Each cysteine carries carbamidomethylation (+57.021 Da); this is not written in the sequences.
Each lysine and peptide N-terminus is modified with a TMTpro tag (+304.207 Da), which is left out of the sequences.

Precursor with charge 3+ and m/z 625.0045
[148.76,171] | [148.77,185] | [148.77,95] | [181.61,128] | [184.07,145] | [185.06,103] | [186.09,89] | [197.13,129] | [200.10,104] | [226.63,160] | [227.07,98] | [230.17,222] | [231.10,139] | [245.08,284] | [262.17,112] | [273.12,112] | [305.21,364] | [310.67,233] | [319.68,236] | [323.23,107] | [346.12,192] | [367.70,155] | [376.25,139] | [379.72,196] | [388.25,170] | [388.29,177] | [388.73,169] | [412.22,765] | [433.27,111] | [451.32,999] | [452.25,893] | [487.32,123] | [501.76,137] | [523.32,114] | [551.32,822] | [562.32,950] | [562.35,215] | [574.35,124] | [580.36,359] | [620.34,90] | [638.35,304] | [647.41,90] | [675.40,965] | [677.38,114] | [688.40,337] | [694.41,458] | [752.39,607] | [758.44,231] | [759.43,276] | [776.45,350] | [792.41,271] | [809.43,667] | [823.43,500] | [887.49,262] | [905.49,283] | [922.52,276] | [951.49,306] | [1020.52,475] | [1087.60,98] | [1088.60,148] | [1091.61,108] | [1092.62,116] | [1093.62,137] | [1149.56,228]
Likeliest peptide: M[+15.9949]VSNAQLDNEK
Match confidence: high
Modified residues: oxidation on M1 | Calculated mass: 1871.9908 Da | Share of listed intensity explained: 51% | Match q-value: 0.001 | Specificity: one end was not made by the enzyme
Peaks accounted for: 186.09 internal-NA | 200.10 internal-AQ | 273.12 internal-SNA | 305.21 tag ion | 451.32 y1 | 452.25 b1 | 487.32 b2-CH4SO | 523.32 a2 | 551.32 b2 | 562.35 y2-H2O | 574.35 b3-CH4SO | 580.36 y2 | 620.34 b3-H2O | 638.35 b3 | 677.38 y3-NH3 | 688.40 b4-CH4SO | 694.41 y3 | 752.39 b4 | 759.43 b5-CH4SO | 792.41 y4-NH3 | 809.43 y4 | 823.43 b5 | 887.49 b6-CH4SO | 905.49 y5-NH3 | 922.52 y5 | 951.49 b6

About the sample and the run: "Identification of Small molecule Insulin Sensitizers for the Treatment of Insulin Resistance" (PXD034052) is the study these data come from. Source organism: Mus musculus. The sample: multiplex: pooled TMTpro-16plex channels of mixed experimental conditions. Enzyme: trypsin. Data were collected with HCD fragmentation on Orbitrap Eclipse.